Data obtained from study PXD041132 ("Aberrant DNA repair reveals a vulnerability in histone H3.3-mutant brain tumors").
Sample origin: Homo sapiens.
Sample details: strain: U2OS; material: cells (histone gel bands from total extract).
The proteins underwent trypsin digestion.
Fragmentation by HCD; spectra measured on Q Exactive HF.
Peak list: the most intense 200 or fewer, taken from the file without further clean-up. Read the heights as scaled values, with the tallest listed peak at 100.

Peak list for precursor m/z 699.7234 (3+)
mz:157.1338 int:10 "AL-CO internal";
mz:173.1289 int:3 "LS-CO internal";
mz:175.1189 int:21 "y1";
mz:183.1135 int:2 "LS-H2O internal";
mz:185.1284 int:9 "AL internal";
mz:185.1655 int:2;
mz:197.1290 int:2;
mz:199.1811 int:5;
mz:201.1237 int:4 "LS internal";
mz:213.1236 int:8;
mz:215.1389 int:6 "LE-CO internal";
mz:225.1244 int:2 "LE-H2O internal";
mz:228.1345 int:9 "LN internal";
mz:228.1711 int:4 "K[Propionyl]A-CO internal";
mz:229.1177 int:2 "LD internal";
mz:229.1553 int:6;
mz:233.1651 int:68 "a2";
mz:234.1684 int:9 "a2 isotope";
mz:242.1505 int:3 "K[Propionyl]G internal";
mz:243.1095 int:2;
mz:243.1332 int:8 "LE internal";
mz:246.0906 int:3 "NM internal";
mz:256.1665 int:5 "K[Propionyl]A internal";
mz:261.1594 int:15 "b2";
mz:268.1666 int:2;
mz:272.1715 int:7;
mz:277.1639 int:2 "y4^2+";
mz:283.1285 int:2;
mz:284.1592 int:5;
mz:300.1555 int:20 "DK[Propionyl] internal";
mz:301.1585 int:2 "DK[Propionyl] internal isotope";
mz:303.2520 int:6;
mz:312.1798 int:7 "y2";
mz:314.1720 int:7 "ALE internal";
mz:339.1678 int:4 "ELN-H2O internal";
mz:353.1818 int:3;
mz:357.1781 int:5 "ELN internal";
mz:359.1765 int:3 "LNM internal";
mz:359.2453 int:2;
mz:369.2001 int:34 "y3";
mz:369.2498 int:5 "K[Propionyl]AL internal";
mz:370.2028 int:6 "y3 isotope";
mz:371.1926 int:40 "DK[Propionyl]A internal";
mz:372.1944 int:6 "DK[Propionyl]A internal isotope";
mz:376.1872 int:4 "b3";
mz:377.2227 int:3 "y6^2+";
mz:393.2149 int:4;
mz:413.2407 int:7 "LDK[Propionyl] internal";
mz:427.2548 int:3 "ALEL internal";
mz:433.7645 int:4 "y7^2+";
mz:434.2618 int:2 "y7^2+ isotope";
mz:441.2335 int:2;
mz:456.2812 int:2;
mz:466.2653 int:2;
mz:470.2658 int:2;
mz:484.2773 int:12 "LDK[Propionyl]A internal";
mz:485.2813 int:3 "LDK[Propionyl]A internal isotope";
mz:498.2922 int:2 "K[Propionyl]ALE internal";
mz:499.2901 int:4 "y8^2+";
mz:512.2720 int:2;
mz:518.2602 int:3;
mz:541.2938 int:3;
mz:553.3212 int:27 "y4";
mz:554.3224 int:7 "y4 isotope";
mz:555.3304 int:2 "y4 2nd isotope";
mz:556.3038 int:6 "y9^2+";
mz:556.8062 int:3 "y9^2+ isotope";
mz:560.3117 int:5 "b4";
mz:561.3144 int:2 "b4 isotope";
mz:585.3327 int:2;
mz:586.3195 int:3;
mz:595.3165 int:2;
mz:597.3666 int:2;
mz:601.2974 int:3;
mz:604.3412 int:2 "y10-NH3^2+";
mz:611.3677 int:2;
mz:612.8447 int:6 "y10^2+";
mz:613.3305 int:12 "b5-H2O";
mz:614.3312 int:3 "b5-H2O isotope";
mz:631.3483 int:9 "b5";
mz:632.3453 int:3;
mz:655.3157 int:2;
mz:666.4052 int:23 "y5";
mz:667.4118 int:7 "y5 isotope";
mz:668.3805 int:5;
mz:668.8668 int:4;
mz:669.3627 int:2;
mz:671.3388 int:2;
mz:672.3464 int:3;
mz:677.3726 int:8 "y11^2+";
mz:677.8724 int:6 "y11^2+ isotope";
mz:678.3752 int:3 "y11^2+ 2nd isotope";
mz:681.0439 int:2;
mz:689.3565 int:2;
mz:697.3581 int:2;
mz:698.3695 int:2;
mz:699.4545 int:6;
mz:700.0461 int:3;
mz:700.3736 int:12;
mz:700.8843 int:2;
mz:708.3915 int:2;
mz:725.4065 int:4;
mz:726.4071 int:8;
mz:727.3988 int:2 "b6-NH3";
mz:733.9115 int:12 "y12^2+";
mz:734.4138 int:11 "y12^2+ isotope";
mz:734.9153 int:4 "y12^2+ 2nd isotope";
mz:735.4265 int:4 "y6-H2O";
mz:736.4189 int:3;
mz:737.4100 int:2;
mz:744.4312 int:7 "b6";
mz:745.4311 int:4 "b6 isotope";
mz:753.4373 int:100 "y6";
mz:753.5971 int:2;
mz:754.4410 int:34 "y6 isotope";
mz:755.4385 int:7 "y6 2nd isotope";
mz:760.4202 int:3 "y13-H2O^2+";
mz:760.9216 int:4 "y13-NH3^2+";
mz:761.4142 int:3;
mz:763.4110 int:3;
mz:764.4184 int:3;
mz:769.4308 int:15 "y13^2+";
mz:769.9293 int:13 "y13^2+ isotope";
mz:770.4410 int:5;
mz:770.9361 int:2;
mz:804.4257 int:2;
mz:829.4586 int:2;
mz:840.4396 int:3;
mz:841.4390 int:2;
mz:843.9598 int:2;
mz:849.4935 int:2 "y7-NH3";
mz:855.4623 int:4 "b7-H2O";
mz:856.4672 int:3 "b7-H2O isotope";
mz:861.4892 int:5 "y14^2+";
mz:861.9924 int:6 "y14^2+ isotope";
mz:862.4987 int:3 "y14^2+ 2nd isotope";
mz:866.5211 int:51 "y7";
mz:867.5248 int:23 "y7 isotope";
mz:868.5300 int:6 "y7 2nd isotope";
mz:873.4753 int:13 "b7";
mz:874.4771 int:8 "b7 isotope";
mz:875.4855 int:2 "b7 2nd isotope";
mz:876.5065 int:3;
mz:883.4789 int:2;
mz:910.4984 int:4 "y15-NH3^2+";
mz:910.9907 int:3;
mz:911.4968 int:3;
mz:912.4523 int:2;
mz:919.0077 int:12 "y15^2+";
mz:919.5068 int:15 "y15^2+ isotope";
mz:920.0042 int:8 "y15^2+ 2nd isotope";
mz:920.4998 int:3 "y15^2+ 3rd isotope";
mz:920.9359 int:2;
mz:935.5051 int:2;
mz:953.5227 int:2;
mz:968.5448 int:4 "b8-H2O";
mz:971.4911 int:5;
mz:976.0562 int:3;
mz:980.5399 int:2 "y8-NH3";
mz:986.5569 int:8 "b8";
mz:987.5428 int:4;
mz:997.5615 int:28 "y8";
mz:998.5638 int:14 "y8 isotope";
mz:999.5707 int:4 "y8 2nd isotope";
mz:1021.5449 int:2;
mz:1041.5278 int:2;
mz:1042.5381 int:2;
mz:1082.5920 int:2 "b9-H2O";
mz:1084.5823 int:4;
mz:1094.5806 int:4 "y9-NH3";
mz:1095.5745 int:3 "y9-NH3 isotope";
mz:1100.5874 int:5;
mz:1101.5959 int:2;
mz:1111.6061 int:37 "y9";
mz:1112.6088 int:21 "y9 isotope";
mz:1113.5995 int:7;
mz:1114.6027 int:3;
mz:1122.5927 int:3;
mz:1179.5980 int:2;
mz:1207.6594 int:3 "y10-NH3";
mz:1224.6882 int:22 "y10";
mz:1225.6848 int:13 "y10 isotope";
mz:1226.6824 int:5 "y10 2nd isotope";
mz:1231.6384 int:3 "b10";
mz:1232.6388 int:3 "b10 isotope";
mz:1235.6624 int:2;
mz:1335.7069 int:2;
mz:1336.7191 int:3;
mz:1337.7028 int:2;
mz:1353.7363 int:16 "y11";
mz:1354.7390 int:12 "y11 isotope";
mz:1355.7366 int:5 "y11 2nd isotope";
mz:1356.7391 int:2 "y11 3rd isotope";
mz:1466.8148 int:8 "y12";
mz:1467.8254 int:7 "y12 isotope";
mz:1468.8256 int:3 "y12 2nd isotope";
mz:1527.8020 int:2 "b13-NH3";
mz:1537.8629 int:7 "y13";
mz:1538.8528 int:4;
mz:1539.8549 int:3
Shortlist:
1. FLDK[Propionyl]ALELNMLSLK[Propionyl]GHR, probability 0.90
Modifications: propionylation on K4 and propionylation on K14; Formula: C95H157N25O26S; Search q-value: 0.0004; Organism: Homo sapiens